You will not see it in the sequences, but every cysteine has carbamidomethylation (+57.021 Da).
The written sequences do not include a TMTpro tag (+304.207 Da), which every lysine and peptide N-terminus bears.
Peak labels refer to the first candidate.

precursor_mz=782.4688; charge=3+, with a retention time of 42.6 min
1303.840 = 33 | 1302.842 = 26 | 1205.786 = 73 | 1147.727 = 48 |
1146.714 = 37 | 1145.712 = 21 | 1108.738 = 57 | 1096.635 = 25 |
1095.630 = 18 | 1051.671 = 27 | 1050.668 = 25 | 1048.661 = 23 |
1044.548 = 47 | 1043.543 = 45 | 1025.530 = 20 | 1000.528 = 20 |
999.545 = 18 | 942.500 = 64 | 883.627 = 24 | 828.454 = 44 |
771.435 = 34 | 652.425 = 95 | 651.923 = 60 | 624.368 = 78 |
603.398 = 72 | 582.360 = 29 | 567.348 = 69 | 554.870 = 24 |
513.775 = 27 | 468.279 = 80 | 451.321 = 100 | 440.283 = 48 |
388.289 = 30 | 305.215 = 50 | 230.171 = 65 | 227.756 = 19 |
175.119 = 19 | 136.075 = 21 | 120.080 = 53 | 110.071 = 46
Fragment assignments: 451.321 y1 +K; 883.627 y2 +K; 1108.738 y4 +PQ; 554.870 y4(2+); 1205.786 y5 +P; 603.398 y5(2+); 1302.842 y6 +P; 651.923 y6(2+); 468.279 b1 +Y; 567.348 b2 +V; 624.368 b3 +G; 771.435 b4 +F; 828.454 b5 +G; 942.500 b6 +N; 1043.543 b7 +T; 1025.530 b7-H2O; 440.283 a1; 120.080 immonium F; 136.075 immonium Y; 305.215 whole tag; 652.425 y6(2+) 13C; 1044.548 b7 13C; 1303.840 y6 13C
Possible identities: {"YVGFGNTPPPQKK": 0.99}
PTMs: only the fixed ones
Formula: C91[13C]21H176N20[15N]6O27
Error: +5.1 ppm
Explained intensity: 71%
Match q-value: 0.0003
Stretches of unproven order: P10-Q11

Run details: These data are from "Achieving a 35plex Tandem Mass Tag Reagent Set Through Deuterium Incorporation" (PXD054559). Taxon: Homo sapiens. Conditions of this sample: material: cells. Proteolytic enzyme: trypsin. Ion dissociation was performed by HCD.